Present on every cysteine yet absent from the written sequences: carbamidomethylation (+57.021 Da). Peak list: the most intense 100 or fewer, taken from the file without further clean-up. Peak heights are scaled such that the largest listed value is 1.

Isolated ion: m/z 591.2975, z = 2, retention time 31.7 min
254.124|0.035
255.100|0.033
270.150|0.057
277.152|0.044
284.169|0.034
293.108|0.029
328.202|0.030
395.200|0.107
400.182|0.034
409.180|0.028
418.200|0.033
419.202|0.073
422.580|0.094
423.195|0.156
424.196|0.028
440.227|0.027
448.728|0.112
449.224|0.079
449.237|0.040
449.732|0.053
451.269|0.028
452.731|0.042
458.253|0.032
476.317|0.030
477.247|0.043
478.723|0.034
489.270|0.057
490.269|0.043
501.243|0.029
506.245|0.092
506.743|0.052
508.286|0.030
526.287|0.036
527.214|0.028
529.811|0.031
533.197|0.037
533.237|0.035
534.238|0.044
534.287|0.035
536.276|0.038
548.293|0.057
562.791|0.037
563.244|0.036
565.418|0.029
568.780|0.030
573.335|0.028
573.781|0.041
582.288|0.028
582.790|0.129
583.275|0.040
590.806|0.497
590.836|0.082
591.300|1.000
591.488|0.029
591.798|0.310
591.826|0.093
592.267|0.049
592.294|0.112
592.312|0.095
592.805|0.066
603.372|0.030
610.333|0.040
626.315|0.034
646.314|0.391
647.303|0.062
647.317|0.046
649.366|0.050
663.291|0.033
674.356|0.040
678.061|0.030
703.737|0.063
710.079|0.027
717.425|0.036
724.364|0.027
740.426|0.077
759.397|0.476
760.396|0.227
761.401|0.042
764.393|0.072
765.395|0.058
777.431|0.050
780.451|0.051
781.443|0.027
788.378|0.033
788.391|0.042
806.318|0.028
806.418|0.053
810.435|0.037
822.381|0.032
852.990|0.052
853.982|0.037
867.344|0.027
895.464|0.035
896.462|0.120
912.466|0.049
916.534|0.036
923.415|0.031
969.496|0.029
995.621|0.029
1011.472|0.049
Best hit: GLDHLLDENR [high, 99%]
Modified residues: none | Elemental formula: C49H80N16O18 | Intensity explained: 51% | Cleavages seen: 7 of 9 | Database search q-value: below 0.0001 | Stretches of unproven order: E8-R10
Explained peaks: 418.200 (y3), 533.237 (y4), 646.314 (y5), 759.397 (y6), 896.462 (y7), 448.728 (y7^2), 1011.472 (y8), 506.245 (y8^2), 562.791 (y9^2), 423.195 (b4), 536.276 (b5), 649.366 (b6), 764.393 (b7), 440.227 (y7-NH3^2), 395.200 (a4), 508.286 (a5), 582.288 (precursor-H2O^2), 582.790 (precursor-NH3^2), 591.300 (precursor^2), 424.196 (b4 13C), 506.743 (y8^2 13C), 591.798 (precursor^2 13C), 647.317 (y5 13C), 760.396 (y6 13C), 761.401 (y6 13C2), 765.395 (b7 13C)

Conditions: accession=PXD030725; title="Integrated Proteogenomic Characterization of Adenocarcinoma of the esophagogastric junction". The sample analysed here came from Homo sapiens. Digested with trypsin. Source instrument: autoflex.